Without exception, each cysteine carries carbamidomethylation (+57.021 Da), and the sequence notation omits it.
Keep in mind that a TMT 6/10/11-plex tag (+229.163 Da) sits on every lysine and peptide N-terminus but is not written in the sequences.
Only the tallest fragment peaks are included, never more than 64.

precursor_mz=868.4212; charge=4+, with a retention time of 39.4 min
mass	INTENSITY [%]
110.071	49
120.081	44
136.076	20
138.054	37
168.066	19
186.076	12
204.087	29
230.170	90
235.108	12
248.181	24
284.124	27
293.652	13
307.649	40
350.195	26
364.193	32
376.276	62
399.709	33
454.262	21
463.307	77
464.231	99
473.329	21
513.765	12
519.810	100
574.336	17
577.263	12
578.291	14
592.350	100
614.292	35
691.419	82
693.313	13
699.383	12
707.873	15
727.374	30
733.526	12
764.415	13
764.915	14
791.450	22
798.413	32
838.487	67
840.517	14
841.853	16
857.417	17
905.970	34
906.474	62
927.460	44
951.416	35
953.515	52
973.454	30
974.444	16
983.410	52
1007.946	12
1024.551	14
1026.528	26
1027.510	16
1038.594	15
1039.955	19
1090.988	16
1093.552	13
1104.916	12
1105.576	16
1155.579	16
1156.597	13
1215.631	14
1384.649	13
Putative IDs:
1. SHCIAEVENDEM[Oxidation]PADLPSLAADFVESK + a sodium ion in place of a proton (+21.982 Da) (site open) - 85%
2. something else - 15%
Protein: Albumin (ALB, P02768)
Position in protein: 311-337
Protein's organism: Homo sapiens
Measured neutral mass: 3469.656 Da
Labelled peaks: 376.276 y1 | 463.307 y2 | 592.350 y3 | 691.419 y4 | 838.487 y5 | 953.515 y6 | 1024.551 y7 | 454.262 b2 | 614.292 b3 | 307.649 b3 2+ | 727.374 b4 | 364.193 b4 2+ | 798.413 b5 | 399.709 b5 2+ | 927.460 b6 | 464.231 b6 2+ | 1026.528 b7 | 513.765 b7 2+ | 1155.579 b8 | 578.291 b8 2+ | 1384.649 b10 | 841.853 b12 2+ | 983.410 b15 2+ | 1039.955 b16 2+ | 574.336 y3-H2O | 699.383 a4 | 284.124 internal PAD | 110.071 immonium H | 120.081 immonium F | 230.170 tag ion

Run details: Species: Homo sapiens. Sample details: material: vitreous humor. The protein sample was treated with trypsin for digestion. Note that the data were acquired on Orbitrap Exploris 480 with HCD fragmentation.